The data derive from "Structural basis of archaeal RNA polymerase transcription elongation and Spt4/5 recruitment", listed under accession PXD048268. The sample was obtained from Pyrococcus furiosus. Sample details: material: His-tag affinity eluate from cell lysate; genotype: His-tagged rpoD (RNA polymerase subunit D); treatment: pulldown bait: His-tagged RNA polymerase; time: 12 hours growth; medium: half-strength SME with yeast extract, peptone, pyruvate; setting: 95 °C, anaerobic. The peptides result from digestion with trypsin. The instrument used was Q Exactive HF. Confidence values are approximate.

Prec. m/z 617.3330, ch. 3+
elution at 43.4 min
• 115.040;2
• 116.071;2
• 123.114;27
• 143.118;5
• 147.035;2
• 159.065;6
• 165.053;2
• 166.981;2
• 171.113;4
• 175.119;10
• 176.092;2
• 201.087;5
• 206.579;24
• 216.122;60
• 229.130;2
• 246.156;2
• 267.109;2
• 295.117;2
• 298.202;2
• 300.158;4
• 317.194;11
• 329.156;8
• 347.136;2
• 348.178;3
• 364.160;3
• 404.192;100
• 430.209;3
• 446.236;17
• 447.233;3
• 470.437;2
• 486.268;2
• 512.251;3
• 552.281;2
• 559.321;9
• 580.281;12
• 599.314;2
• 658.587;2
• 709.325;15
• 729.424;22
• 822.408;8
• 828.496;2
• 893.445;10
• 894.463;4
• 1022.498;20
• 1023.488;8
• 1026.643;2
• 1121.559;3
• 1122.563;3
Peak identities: 175.119 [y1 +R] | 246.156 [y2 +A] | 317.194 [y3 +A] | 446.236 [y4 +E] | 559.321 [y5 +I] | 729.424 [y7 +LG] | 828.496 [y8 +V] | 580.281 [b5] | 709.325 [b6 +E] | 822.408 [b7 +I] | 893.445 [b8 +A] | 447.233 [b8(2+)] | 1022.498 [b9 +E] | 1121.559 [b10 +V] | 229.130 [y2-NH3] | 599.314 [y6-NH3] | 300.158 [y6-NH3(2+)] | 552.281 [b10-H2O(2+)] | 1122.563 [b10 iso1]
Putative peptide: TNNIHEIAEVLGIEAAR
Confidence: 99%
Formula: C79H132N24O27
Explained intensity: 35%
Bonds covered: 11 of 16
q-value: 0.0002
Protein match: DNA-directed RNA polymerase subunit Rpo1C (rpo1C, Q8U0M5)
Location: 268-284
Neutral mass: 1848.977 Da
Order not fixed by the main ion series: T1-H5, L11-G12